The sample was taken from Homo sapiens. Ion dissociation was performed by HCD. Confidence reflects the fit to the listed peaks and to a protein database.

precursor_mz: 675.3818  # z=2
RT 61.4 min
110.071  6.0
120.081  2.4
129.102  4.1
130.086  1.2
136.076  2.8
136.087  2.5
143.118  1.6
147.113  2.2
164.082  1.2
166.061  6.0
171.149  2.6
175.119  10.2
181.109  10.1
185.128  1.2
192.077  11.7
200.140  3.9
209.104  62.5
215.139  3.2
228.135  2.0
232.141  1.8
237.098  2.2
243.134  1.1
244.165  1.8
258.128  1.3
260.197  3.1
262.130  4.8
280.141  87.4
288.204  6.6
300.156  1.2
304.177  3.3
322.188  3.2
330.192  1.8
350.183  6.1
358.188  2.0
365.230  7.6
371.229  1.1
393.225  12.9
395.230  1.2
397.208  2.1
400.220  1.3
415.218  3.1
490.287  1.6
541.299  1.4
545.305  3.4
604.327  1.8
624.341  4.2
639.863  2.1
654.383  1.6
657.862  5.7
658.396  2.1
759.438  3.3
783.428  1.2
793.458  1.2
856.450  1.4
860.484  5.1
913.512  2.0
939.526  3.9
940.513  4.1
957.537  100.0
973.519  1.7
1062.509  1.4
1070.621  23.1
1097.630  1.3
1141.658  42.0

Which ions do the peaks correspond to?
110.071 [imm(H)]; 175.119 [y1]; 181.109 [a2]; 185.128 [internal AL]; 209.104 [b2]; 215.139 [internal TL]; 243.134 [internal LE]; 262.130 [b3-H2O]; 280.141 [b3]; 300.156 [internal PTT]; 322.188 [internal HAL]; 365.230 [a4]; 393.225 [b4]; 400.220 [y3-NH3]; 541.299 [internal PTTLGA]; 545.305 [y5]; 639.863 [y12++]; 759.438 [y7]; 860.484 [y8]; 939.526 [y9-H2O]; 940.513 [y9-NH3]; 957.537 [y9]; 1070.621 [y10]; 1141.658 [y11]

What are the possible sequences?
1. AHALPTTLGALER (prob. 98%)

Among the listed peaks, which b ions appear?
b2, b3 and b4.